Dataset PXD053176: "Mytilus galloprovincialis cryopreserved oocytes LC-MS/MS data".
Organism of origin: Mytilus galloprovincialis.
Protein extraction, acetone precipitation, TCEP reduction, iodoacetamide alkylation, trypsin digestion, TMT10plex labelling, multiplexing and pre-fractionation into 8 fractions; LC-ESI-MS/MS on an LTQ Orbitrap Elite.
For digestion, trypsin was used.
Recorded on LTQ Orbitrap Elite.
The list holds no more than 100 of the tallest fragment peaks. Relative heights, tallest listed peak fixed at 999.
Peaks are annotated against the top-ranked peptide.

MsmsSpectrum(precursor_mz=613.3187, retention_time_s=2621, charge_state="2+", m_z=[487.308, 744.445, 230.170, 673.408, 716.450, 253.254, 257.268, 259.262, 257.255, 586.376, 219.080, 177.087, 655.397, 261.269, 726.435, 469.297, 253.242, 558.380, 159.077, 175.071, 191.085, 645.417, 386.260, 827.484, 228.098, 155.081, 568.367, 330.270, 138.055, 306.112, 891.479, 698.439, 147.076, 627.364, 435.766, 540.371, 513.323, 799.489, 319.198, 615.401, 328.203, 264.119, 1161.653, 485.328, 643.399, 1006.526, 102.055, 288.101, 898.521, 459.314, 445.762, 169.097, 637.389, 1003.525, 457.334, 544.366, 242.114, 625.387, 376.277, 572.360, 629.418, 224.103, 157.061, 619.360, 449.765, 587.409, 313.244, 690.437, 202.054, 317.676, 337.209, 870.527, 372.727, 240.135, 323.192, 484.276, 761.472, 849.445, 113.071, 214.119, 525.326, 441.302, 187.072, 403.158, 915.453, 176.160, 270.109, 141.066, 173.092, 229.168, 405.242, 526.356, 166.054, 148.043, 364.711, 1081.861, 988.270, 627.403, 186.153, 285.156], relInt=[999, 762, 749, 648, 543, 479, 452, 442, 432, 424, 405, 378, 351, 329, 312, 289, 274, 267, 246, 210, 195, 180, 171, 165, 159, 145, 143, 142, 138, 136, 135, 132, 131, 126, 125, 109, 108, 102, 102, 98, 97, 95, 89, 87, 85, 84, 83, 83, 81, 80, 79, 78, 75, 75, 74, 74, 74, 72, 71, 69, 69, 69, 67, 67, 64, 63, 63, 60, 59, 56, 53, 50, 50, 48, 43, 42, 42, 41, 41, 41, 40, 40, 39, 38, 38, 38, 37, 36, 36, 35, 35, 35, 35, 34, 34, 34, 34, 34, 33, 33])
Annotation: 177.087 y2+ +SA | 264.119 y3+ +S | 487.308 b2+ +EK(tmt) | 586.376 b3+ +V | 673.408 b4+ +S | 744.445 b5+ +A | 372.727 b5++ | 891.479 b6+ +M(ox) | 159.077 y2-H2O+ | 469.297 b2-H2O+ | 568.367 b3-H2O+ | 655.397 b4-H2O+ | 726.435 b5-H2O+ | 827.484 b6-CH4SO+ | 898.521 b7-CH4SO+ | 102.055 a1+ | 459.314 a2+ | 558.380 a3+ | 645.417 a4+ | 716.450 a5+ | 288.101 int(SAM(ox)-H2O) | 306.112 int(SAM(ox)) | 526.356 int(K(tmt)VS-H2O) | 544.366 int(K(tmt)VS) | 615.401 int(K(tmt)VSA) | 230.170 intact tag
Best candidate: EK(tmt)VSAM(ox)ASSA (0.99)
Monoisotopic mass: 1224.6223 Da | Precursor mass error: +0.5 ppm | Protein match: ZP domain-containing protein (MGAL_10B089244, A0A8B6GJD2) | Protein positions: 395-404 | Neutral mass: 1224.623 Da | Order not fixed by the main ion series: E1-K2, S9-A10